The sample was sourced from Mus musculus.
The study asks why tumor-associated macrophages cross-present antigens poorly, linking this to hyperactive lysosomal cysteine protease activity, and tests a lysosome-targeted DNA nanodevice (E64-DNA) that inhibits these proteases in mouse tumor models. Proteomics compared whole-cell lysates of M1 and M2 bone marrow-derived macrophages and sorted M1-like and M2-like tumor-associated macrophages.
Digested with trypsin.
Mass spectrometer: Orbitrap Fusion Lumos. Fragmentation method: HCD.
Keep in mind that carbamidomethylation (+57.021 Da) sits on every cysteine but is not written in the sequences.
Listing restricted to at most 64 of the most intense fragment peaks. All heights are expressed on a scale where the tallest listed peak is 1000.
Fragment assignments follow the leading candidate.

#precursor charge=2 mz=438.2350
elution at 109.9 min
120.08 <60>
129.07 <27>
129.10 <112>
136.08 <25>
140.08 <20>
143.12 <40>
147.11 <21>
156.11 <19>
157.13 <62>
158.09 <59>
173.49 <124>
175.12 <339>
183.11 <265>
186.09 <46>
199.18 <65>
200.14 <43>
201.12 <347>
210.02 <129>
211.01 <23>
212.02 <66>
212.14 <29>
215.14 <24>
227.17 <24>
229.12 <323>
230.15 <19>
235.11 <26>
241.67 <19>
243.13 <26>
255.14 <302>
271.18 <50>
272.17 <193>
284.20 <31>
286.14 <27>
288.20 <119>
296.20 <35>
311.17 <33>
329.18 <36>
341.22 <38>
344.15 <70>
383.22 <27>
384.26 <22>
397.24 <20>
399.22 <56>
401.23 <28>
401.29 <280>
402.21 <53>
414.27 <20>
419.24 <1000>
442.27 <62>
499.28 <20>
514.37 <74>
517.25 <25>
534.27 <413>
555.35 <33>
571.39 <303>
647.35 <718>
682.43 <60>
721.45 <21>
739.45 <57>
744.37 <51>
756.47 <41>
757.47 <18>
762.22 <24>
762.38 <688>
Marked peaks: {"120.08": "imm(F)", "158.09": "y1-NH3", "175.12": "y1", "201.12": "a2", "229.12": "b2", "255.14": "y2-NH3", "272.17": "y2", "344.15": "internal DLD", "401.23": "y3-H2O", "402.21": "y3-NH3", "419.24": "y3", "534.27": "y4", "647.35": "y5", "744.37": "y6-H2O", "762.38": "y6"}
Potential peptides:
#1 LDLDFPR, almost certain
Modified residues: none
Chemical formula: C40H62N10O12
Precursor error: +0.7 ppm
Matched intensity: 63%
Observed mass: 874.455 Da
Another precursor seems to contribute: AKELLGQGLLLR, charge 3, m/z 437.61; its peaks: b2 200.14, y2 288.20, b3 329.18, y3 401.29, b4 442.27, y4 514.37, b5 555.35, y5 571.39, y7 756.47